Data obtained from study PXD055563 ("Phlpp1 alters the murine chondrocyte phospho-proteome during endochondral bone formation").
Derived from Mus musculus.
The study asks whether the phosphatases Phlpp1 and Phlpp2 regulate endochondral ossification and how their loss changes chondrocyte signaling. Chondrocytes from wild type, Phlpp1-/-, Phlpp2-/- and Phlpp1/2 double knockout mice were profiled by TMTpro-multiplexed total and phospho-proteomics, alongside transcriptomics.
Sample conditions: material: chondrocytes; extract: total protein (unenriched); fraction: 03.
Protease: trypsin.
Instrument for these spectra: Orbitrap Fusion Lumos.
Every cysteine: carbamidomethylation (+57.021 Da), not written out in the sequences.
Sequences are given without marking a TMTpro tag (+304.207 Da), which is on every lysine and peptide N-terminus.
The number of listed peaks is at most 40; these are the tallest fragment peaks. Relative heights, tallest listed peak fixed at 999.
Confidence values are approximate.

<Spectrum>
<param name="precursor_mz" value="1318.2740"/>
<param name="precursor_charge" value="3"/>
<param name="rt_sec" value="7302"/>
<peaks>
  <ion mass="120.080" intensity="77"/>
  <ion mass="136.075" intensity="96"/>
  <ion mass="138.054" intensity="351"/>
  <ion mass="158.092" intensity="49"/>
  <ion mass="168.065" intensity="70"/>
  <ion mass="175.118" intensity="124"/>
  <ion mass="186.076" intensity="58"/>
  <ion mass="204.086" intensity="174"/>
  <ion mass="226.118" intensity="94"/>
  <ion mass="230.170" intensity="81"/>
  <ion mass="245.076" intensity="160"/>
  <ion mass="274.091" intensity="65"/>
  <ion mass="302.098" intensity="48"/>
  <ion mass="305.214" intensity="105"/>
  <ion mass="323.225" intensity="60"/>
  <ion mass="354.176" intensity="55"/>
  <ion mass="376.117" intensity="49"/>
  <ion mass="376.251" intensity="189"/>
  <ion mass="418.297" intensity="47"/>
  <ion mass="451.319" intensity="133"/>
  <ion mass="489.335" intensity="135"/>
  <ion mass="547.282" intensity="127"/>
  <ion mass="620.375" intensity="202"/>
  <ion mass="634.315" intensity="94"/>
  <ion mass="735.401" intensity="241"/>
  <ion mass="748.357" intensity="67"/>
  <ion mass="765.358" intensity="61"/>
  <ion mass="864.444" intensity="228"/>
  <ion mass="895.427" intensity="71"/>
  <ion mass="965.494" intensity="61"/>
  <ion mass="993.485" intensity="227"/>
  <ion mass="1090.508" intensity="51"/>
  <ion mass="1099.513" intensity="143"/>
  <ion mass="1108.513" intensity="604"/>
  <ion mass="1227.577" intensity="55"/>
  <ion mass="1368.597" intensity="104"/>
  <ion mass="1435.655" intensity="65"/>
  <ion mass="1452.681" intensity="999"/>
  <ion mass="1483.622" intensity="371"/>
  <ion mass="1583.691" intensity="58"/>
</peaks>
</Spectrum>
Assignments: 175.118: y1; 547.282: y5; 634.315: y6; 748.357: y7; 895.427: y8; 1099.513: y10; 1227.577: y11; 1452.681: y13; 376.251: b1; 489.335: b2; 620.375: b3; 735.401: b4; 864.444: b5; 993.485: b6; 1108.513: b7; 1368.597: b9; 1483.622: b10; 158.092: y1-NH3; 1435.655: y13-NH3; 1090.508: b7-H2O; 965.494: a6; 226.118: int(PQ); 245.076: int(DE); 302.098: int(DAD); 354.176: int(PQQ); 376.117: int(MDE); 120.080: imm. F; 136.075: imm. Y; 305.214: tag ion
Shortlist:
- ALMDEEDMEDVVDADEYLIPQQGFFNSPSTSR, probability 99%
Precursor error: +0.3 ppm; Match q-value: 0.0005; Species: Mus musculus; Neutral mass: 3951.800 Da